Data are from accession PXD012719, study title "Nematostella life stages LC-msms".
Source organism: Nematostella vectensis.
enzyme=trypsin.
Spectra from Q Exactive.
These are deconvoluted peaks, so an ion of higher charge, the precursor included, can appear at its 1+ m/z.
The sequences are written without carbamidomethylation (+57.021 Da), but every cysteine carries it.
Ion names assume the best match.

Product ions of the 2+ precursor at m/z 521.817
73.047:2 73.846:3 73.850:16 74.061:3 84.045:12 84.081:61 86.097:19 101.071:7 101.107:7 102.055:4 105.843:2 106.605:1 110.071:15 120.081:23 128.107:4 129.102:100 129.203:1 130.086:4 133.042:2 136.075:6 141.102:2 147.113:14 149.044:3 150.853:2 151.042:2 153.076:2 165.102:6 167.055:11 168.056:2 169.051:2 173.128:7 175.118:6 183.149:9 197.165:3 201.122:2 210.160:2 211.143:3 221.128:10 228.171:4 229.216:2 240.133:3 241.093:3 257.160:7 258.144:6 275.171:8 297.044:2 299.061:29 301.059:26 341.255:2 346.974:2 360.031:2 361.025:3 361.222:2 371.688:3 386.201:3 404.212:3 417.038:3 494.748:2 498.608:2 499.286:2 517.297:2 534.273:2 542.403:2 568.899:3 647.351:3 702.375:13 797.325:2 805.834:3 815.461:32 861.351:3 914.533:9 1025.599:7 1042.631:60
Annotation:
y1 +K	147.113
y2 +Q	275.171
y3 +E	404.212
y4 +I	517.297
y6 +GQ	702.375
y7 +L	815.461
y8 +V	914.533
b2 +KV	228.171
b3 +L	341.255
y1-H2O	129.102
y1-NH3	130.086
y2-H2O	257.160
y2-NH3	258.144
y3-H2O	386.201
y4-H2O	499.286
b2-H2O	210.160
b2-NH3	211.143
a1	101.107
immonium E-H2O	84.045
immonium K-NH3	84.081
immonium L/I	86.097
immonium Q	101.071
immonium E	102.055
Suggested sequence: KVLGQIEQK (99%)
Chemical formula: C46H83N13O14
Share of listed intensity explained: 51%
Bonds covered: 7 of 8
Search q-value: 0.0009
Source protein: Uncharacterized protein (NEMVEDRAFT_v1g233881, A7RFJ9)
Taxon: Nematostella vectensis
Order not fixed by the main ion series: G4-Q5